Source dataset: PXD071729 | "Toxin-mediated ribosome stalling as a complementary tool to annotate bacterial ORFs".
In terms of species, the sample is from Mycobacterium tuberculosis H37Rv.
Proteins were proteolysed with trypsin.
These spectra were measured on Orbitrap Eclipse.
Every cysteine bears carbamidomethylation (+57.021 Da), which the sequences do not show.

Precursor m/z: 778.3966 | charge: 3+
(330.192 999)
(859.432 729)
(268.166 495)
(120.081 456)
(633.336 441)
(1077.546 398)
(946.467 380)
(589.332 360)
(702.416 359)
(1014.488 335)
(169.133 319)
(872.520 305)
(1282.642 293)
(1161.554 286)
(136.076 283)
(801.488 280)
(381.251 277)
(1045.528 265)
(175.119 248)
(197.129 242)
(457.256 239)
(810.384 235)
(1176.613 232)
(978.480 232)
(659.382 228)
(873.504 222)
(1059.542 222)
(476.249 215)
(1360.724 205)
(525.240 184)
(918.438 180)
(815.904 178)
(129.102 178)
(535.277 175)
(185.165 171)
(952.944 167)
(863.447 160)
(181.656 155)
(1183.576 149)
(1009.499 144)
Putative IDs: {"ERNVVATDEFLLSPEPYPTR": 0.90}
Chemical formula: C104H161N27O34
Share of listed intensity explained: 29%
Protein match: [Acyl-carrier-protein] phosphodiesterase PptH (pptH, I6YEE1)
Interpreted peaks:
120.081 → imm. F
136.076 → imm. Y
175.119 → y1
633.336 → y5
859.432 → y7
946.467 → y8
1014.488 → b9
1059.542 → y9
1161.554 → b10